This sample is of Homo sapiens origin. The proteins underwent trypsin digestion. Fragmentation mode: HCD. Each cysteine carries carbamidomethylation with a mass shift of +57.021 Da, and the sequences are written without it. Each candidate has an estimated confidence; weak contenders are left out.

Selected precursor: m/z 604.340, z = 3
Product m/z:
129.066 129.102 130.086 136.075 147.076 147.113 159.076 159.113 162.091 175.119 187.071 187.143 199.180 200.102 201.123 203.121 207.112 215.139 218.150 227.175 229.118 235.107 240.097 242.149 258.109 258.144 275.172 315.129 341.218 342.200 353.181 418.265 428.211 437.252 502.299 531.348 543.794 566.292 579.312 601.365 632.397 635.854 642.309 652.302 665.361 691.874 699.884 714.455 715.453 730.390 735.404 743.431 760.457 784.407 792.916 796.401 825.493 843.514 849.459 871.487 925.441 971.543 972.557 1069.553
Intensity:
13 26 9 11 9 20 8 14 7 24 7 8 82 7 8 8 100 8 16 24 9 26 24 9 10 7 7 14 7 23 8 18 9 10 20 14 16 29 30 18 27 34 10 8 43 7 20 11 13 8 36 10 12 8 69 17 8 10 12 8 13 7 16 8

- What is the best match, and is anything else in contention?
  1. LLDAQLATGGLVCPARR [90%]

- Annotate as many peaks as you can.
  175.119 (y1); 199.180 (a2); 227.175 (b2); 315.129 (internal DAQ); 342.200 (b3); 428.211 (internal LDAQ); 543.794 (y10^2+); 579.312 (y11^2+); 635.854 (y12^2+); 642.309 (y5-NH3); 699.884 (y13^2+); 735.404 (y14^2+); 784.407 (y15-NH3^2+); 792.916 (y15^2+); 849.459 (y16^2+); 871.487 (y7); 1069.553 (y10-NH3)

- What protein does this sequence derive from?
  Epiplakin (EPPK1, P58107), residues 394 to 410.

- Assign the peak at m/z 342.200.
  m/z 342.200: b3, the first 3 residues (LLD), charge 1+.

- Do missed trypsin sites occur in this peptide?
  Cleavage was missed after R16, for a total of 1.

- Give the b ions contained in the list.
  b2 and b3.